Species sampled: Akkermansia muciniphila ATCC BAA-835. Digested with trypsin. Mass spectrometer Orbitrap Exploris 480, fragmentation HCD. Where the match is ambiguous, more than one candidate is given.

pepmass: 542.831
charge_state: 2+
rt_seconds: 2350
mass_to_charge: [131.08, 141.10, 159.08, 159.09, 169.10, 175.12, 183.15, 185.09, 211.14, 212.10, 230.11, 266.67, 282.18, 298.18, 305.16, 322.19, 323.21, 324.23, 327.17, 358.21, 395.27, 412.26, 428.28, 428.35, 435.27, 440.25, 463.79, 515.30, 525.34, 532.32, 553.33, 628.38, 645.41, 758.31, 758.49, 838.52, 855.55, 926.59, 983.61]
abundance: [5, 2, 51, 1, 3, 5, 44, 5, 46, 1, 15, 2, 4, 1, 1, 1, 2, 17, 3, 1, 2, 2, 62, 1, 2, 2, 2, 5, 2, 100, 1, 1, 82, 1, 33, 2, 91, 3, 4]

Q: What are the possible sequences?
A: TGAPILPLFR
How sure: very high, 99%

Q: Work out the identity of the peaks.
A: 131.08 = a2; 141.10 = internal-AP-CO; 159.08 = b2; 169.10 = internal-AP; 175.12 = y1; 183.15 = internal-PI-CO; 211.14 = internal-PI; 212.10 = b3-H2O; 230.11 = b3; 282.18 = internal-API; 305.16 = y2-NH3; 322.19 = y2; 323.21 = y5++; 324.23 = internal-PIL; 327.17 = b4; 358.21 = internal-PLF; 395.27 = internal-APIL; 412.26 = a5; 428.28 = y7++; 435.27 = y3; 440.25 = b5; 463.79 = y8++; 515.30 = y4-NH3; 525.34 = a6; 532.32 = y4; 553.33 = b6; 628.38 = y5-NH3; 645.41 = y5; 758.49 = y6; 838.52 = y7-NH3; 855.55 = y7; 926.59 = y8; 983.61 = y9

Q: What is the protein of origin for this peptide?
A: PA14 domain-containing protein (Amuc_1246, B2URI6), residues 378 to 387.

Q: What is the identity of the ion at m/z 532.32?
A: That's y4 at m/z 532.32, in other words the last 4 residues (PLFR), charge 1+.

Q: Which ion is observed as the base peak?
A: Ion y4 is the peak at m/z 532.32: the last 4 residues (PLFR), charge 1+.